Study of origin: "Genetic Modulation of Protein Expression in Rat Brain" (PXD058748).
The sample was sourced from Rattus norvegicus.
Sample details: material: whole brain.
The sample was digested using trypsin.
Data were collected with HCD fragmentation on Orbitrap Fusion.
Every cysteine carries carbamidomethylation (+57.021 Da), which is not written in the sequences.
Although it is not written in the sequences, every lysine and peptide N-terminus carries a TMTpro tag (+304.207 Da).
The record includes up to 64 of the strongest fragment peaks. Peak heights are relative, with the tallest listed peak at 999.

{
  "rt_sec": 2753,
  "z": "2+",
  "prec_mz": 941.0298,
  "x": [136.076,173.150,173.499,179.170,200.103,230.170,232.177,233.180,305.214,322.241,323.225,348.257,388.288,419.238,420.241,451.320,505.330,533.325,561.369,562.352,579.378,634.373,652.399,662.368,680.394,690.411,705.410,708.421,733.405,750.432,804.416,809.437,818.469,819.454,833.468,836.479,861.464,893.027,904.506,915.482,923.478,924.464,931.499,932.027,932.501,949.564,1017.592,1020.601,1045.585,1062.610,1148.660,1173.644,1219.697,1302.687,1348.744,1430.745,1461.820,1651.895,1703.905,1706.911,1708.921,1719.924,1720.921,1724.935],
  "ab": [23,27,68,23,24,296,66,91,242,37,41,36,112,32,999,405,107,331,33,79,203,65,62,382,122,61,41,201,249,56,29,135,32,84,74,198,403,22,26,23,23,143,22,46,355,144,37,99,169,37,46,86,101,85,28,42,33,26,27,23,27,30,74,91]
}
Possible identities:
1. DIEAQALQEQK, probability 0.99
PTMs: only the fixed ones
Molecular formula: C69[13C]14H139N17[15N]4O27
Theoretical neutral mass: 1880.0500 Da
Share of listed intensity explained: 75%
Precursor neutral mass: 1880.045 Da
Explained peaks: {"y1": 451.320, "y2": 579.378, "y3": 708.421, "y4": 836.479, "y5": 949.564, "y6": 1020.601, "y7": 1148.660, "y8": 1219.697, "y9": 1348.744, "y10": 1461.820, "b1": 420.241, "b2": 533.325, "b3": 662.368, "b4": 733.405, "b5": 861.464, "b6": 932.501, "b7": 1045.585, "b8": 1173.644, "b9": 1302.687, "b10": 1430.745, "y2-18": 561.369, "y2-17": 562.352, "y3-18": 690.411, "y4-18": 818.469, "y4-17": 819.454, "b6-17": 915.482, "a2": 505.330, "a3": 634.373, "a4": 705.410, "a5": 833.468, "a6": 904.506, "a7": 1017.592, "p-18(2+)": 932.027, "internal-AQ": 200.103, "cleaved tag": 305.214}